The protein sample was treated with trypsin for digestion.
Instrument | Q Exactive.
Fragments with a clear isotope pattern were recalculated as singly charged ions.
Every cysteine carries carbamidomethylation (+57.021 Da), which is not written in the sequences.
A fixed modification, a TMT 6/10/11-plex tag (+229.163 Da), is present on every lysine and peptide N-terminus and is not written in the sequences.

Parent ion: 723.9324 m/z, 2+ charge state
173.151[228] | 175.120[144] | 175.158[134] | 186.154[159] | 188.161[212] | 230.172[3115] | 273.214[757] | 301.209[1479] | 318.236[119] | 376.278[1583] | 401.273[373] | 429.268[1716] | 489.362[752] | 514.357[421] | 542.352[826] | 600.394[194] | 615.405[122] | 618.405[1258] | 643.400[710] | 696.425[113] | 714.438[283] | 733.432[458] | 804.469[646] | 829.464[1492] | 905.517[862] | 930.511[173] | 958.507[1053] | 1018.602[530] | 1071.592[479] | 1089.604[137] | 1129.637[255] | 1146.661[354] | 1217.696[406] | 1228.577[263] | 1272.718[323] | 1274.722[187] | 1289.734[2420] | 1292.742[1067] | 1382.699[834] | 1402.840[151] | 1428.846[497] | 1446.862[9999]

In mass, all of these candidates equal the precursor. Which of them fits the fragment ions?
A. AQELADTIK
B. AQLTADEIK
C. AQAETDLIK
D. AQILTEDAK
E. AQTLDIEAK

The answer is B. Matches (b and y ions) = 8 for A, 16 for B, 8 for C, 8 for D and 8 for E.

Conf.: 99%
Peak assignments: 376.278 (y1+), 489.362 (y2+), 618.405 (y3+), 733.432 (y4+), 804.469 (y5+), 905.517 (y6+), 1018.602 (y7+), 1146.661 (y8+), 301.209 (b1+), 429.268 (b2+), 542.352 (b3+), 643.400 (b4+), 714.438 (b5+), 829.464 (b6+), 958.507 (b7+), 1071.592 (b8+), 600.394 (y3-H2O+), 1129.637 (y8-NH3+), 696.425 (b5-H2O+), 273.214 (a1+), 401.273 (a2+), 514.357 (a3+), 615.405 (a4+), 930.511 (a7+), 1446.862 (precursor+), 230.172 (cleaved tag)